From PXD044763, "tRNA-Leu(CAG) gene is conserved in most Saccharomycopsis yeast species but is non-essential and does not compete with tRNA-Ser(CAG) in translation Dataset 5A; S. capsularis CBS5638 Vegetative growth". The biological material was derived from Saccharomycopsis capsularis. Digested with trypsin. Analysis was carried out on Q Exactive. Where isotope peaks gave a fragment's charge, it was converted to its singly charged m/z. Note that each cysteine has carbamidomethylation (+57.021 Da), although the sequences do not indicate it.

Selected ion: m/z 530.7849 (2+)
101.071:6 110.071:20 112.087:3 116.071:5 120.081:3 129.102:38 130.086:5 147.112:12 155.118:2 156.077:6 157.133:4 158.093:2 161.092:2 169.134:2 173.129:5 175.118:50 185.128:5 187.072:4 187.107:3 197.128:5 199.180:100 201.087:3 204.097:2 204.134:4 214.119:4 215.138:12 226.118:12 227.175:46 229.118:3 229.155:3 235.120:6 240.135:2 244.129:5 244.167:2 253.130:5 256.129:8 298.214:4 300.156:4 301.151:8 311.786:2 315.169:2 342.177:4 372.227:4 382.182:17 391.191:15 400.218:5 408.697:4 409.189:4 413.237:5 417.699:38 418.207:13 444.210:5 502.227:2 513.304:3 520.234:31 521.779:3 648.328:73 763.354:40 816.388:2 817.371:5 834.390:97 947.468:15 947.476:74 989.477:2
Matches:
- ILADKETDR | 99%
Mods: none; Monoisotopic mass: 1059.5560 Da; Explained intensity: 73%; Precursor neutral mass: 1059.555 Da; Order not shown by the fragments: T7-D8
What each peak is: 112.087 [imm. R-NH3], 157.133 [internal-LA-CO], 158.093 [y1-NH3], 175.118 [y1], 185.128 [internal-LA], 187.072 [internal-AD], 199.180 [a2], 227.175 [b2], 244.129 [internal-DK], 298.214 [b3], 300.156 [internal-LAD], 382.182 [y6++], 391.191 [y3], 408.697 [y7-H2O++], 409.189 [y7-NH3++], 413.237 [b4], 417.699 [y7++], 444.210 [internal-ADKE], 502.227 [y4-H2O], 520.234 [y4], 521.779 [parent-H2O++], 648.328 [y5], 763.354 [y6], 816.388 [y7-H2O], 817.371 [y7-NH3], 834.390 [y7], 947.476 [y8]